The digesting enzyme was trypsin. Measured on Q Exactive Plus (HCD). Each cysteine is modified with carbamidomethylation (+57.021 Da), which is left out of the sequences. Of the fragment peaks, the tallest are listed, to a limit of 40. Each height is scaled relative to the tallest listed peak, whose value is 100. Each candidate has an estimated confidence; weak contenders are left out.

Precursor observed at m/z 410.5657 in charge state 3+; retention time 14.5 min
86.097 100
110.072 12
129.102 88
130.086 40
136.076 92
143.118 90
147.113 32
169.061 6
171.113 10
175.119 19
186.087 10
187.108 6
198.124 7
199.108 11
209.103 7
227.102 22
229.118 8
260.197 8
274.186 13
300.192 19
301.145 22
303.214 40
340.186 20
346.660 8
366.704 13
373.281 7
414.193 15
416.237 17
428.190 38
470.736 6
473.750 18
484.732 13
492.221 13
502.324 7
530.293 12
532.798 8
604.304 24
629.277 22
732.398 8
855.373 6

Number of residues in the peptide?
A total of 11 residues.

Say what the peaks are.
| m/z | ion |
|---|---|
| 86.097 | L/I immonium |
| 143.118 | a(2) |
| 171.113 | b(2) |
| 175.119 | y(1) |
| 303.214 | y(2) |
| 366.704 | y(6) 2+ |
| 416.237 | y(7) 2+ |
| 473.750 | y(8) 2+ |
| 530.293 | y(9) 2+ |
| 604.304 | y(5) |
| 732.398 | y(6) |

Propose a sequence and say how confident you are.
  GIIDVKGEDKR | high
Probably mixed in: YGDRHPELLK, charge 3, m/z 409.89; its peaks: y(1) 147.113, y(2) 260.197, y(3) 373.281, b(4) 492.221, y(4) 502.324, b(5) 629.277, b(7) 855.373